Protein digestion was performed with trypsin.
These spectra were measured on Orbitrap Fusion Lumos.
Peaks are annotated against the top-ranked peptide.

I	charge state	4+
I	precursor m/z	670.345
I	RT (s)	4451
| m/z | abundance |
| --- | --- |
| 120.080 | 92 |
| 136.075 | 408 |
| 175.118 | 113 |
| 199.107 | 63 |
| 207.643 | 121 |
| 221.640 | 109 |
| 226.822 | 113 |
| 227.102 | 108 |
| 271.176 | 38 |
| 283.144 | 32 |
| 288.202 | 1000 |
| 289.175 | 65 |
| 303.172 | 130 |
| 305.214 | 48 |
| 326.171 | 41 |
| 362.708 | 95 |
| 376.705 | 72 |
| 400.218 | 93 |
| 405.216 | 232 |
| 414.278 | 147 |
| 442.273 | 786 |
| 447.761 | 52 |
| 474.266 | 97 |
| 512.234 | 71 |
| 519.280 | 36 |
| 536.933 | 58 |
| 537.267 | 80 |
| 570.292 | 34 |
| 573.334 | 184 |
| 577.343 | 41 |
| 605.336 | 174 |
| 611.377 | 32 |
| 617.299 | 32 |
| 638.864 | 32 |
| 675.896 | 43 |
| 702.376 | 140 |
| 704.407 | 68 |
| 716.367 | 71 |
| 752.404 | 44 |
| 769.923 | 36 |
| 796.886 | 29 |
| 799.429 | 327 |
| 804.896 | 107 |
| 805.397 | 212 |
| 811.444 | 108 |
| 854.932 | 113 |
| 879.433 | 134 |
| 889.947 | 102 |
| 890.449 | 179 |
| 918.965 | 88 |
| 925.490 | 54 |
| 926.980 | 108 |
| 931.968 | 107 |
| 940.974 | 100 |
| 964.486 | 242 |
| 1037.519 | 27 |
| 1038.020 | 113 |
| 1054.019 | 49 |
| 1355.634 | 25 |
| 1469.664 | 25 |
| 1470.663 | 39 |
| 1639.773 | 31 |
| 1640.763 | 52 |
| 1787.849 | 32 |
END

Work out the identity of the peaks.
y1	175.118
y2	288.202
y4	474.266
y5	573.334
y6	702.376
y7	799.429
y7^2	400.218
y18^2	1037.519
b1	442.273
b1^2	221.640
b2	605.336
b2^2	303.172
b3	752.404
b3^2	376.705
b4^2	405.216
b10^2	804.896
b10^3	536.933
b12^2	889.947
y2-NH3	271.176
b13-NH3^2	931.968
a1	414.278
a2	577.343
internal TP	199.107
internal PE	227.102
internal PEV	326.171
internal PEVAD	512.234
imm(F)	120.080
imm(Y)	136.075
tag ion	305.214
b10^3 iso1	537.267
b12^2 iso1	890.449

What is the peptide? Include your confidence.
  (tmtpro)-HYFGINWDRDVATPEVADIR (almost certain)